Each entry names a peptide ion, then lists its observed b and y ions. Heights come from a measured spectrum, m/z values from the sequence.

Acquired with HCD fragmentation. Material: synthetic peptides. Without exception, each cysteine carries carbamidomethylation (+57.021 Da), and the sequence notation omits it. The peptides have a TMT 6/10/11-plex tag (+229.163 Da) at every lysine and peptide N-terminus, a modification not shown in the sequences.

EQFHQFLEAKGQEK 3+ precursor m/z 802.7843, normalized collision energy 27
1. 376.28 333 y1
2. 559.85 667 y6 2+
3. 690.40 333 y4
4. 754.45 667 y9 2+
5. 771.40 1000 b4
6. 818.48 333 y10 2+
7. 858.98 667 b10 2+
8. 887.01 333 y11 2+
9. 887.49 333 b11 2+

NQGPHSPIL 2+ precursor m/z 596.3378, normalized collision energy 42
1. 132.10 20 y1
2. 245.19 90 y2
3. 342.24 100 y3
4. 344.21 170 b1
5. 382.21 480 b5 2+
6. 425.72 340 b6 2+
7. 429.27 30 y4
8. 472.27 310 b2
9. 474.25 260 b7 2+
10. 529.29 1000 b3
11. 530.79 50 b8 2+
12. 626.35 190 b4
13. 763.40 220 b5
14. 850.44 60 b6

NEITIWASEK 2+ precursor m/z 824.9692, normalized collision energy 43
1. 344.21 390 b1
2. 376.28 350 y1
3. 473.26 1000 b2
4. 505.32 110 y2
5. 586.34 460 b3
6. 592.35 250 y3
7. 663.39 260 y4
8. 687.39 600 b4
9. 800.47 220 b5
10. 849.47 230 y5
11. 962.55 60 y6
12. 986.55 60 b6
13. 1057.59 30 b7
14. 1063.60 70 y7
15. 1144.62 20 b8
16. 1176.68 20 y8

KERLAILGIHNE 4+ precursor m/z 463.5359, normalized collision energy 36
1. 148.06 40 y1
2. 262.10 90 y2
3. 291.53 30 b3 3+
4. 352.90 30 b5 3+
5. 358.74 10 b2 2+
6. 390.60 30 b6 3+
7. 399.16 40 y3
8. 428.29 60 b7 3+
9. 447.30 390 b8 3+
10. 484.99 260 b9 3+
11. 528.85 40 b5 2+
12. 530.68 20 b10 3+
13. 569.27 10 y5
14. 585.39 50 b6 2+
15. 641.93 60 b7 2+
16. 670.44 1000 b8 2+
17. 682.35 10 y6
18. 726.99 150 b9 2+
19. 1339.88 10 b8

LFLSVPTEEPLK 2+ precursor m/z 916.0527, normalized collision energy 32
1. 343.25 300 b1
2. 376.28 240 y1
3. 489.36 10 y2
4. 490.32 300 b2
5. 521.80 30 y7 2+
6. 571.34 10 y8 2+
7. 586.41 580 y3
8. 603.41 330 b3
9. 690.44 530 b4
10. 715.46 140 y4
11. 789.51 700 b5
12. 844.50 40 y5
13. 945.55 40 y6
14. 987.61 20 b7
15. 1042.60 1000 y7
16. 1116.65 50 b8
17. 1141.67 90 y8
18. 1228.70 160 y9
19. 1245.69 110 b9
20. 1341.78 80 y10
21. 1455.83 30 b11
22. 1488.85 80 y11